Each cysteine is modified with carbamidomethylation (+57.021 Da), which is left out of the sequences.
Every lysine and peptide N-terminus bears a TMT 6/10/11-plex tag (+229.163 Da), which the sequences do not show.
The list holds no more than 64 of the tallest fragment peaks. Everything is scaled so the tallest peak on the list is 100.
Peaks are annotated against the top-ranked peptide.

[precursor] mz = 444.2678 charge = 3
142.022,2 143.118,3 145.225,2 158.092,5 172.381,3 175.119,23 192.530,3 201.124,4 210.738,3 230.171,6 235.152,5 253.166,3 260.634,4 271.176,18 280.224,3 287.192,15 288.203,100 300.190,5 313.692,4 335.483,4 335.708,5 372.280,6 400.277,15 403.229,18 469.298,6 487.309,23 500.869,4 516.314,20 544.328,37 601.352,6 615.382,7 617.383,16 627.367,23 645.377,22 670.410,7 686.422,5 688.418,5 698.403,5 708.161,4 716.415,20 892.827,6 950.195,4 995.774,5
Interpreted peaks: 175.119 y(1) +R, 288.203 y(2) +L, 403.229 y(3) +D, 516.314 y(4) +L, 615.382 y(5) +V, 686.422 y(6) +A, 287.192 b(1) +G, 400.277 b(2) +L, 487.309 b(3) +S, 544.328 b(4) +G, 645.377 b(5) +T, 716.415 b(6) +A, 158.092 y(1)-NH3, 271.176 y(2)-NH3, 469.298 b(3)-H2O, 627.367 b(5)-H2O, 698.403 b(6)-H2O, 372.280 a(2), 617.383 a(5), 688.418 a(6), 201.124 int. LS, 230.171 cleaved tag
Likeliest peptide: GLSGTAVLDLR 99%
PTMs: only the fixed ones; Molecular formula: C55[13C]4H104N15[15N]O18; Theoretical neutral mass: 1329.7819 Da; Bonds covered: 10 of 10; Protein: Aminopeptidase B (RNPEP, Q9H4A4); Position in protein: 58-68

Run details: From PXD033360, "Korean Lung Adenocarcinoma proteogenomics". Source organism: Homo sapiens. Peptides were generated by digestion with trypsin. MS2 spectra: HCD, acquired on Q Exactive.